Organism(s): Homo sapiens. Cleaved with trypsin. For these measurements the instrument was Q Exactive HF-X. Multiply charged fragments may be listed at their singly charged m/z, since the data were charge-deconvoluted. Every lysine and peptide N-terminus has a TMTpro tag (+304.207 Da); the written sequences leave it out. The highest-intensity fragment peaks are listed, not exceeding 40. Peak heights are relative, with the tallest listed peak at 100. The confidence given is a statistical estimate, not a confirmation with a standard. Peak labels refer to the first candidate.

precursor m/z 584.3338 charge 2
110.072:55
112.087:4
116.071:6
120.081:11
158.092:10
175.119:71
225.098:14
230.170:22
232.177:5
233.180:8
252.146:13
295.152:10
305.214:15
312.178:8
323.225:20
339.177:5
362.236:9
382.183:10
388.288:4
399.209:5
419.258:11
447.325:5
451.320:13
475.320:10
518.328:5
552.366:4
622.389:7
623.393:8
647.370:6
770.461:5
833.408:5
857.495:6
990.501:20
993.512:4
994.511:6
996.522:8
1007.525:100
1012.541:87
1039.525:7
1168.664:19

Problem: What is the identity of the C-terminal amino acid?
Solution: R, that is, arginine.

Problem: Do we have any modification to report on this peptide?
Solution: Modifications to report: none.

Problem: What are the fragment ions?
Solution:
y1: 175.119
y2: 312.178
y3: 399.209
b1: 362.236
b2: 475.320
b3: 622.389
y1-NH3: 158.092
y2-NH3: 295.152
y3-NH3: 382.183
a2: 447.325
Imm-H: 110.072
Imm-R-NH3: 112.087
Imm-F: 120.081
tag ion: 305.214

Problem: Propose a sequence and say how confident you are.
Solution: GIFFSHR
Confidence in the match: 98%

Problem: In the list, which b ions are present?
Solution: b1, b2 and b3.